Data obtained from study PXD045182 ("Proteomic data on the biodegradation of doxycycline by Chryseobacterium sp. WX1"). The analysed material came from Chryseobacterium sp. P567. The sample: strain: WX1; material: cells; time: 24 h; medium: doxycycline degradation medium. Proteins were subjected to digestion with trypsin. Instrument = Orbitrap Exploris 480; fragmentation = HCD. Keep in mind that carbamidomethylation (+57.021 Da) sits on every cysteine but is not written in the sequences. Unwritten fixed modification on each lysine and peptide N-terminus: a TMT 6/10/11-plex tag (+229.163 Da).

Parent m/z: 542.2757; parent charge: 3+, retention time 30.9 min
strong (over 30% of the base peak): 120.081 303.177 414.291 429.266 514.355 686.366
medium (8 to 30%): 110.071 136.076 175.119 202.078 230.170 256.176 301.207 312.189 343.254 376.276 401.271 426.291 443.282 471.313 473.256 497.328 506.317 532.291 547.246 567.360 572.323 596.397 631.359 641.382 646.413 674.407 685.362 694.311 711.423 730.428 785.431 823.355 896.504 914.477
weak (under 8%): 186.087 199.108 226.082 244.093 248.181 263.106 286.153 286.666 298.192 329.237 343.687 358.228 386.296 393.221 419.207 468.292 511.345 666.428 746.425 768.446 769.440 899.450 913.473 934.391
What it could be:
1) ALPYQEFEDQR, probability 99%
Residues the ladder does not order: E8-D9
Peak labels:
175.119	y1
303.177	y2
547.246	y4
694.311	y5
823.355	y6
301.207	b1
414.291	b2
511.345	b3
674.407	b4
286.153	y2-NH3
934.391	y7-NH3
914.477	b6-NH3
386.296	a2
646.413	a4
120.081	immonium F
136.076	immonium Y
230.170	intact tag